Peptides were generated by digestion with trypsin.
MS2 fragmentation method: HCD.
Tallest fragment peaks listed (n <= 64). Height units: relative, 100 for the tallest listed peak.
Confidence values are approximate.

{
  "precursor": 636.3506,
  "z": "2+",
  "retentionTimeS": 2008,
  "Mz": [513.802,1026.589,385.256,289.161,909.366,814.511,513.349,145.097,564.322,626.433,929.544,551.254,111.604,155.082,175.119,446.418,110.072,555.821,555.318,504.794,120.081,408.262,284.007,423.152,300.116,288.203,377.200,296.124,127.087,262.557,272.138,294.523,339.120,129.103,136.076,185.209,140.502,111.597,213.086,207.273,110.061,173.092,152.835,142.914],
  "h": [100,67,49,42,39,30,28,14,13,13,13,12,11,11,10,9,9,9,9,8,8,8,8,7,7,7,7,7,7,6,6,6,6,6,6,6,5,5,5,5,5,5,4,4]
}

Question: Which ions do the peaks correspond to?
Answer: [(175.119, "y(1)"), (288.203, "y(2)"), (385.256, "y(3)"), (513.349, "y(4)"), (626.433, "y(5)"), (814.511, "y(7)"), (929.544, "y(8)"), (1026.589, "y(9)"), (513.802, "y(9)++"), (564.322, "y(10)++"), (504.794, "y(9)-H2O++"), (555.318, "y(10)-H2O++"), (213.086, "internal PD"), (300.116, "internal PDS"), (555.821, "y(10)-H2O++ isotope")]

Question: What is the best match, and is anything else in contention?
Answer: GSTPDSTLKPLR 0.99